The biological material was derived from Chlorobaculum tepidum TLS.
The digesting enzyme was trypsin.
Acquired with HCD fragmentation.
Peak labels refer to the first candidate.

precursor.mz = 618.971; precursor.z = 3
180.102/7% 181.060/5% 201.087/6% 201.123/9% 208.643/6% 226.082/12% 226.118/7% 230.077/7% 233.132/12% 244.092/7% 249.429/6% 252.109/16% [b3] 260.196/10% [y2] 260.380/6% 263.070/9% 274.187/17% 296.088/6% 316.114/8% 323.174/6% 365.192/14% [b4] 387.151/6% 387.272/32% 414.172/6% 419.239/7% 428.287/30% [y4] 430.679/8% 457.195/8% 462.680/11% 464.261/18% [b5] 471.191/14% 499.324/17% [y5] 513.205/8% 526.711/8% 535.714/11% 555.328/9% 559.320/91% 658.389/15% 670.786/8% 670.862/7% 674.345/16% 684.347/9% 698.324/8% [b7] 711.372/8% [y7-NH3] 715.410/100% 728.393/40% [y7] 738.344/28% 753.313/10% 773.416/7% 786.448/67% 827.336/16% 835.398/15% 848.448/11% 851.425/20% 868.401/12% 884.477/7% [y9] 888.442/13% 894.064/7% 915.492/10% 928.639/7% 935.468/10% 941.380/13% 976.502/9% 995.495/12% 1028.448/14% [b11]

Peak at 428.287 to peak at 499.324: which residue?
Measured gap 71.037 versus residue mass 71.037: a match to alanine (A).

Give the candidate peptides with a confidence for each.
GGHIVSM[Oxidation]TGDGVNDAPALK [99%]
Likely also present: LM[Oxidation]AHDENNEAGVGDLVR, 3+, precursor 619.29. Ions: 274.187 = y2, 387.272 = y3, 559.320 = y5, 658.389 = y6, 715.410 = y7, 786.448 = y8, 827.336 = b7, 915.492 = y9, 941.380 = b8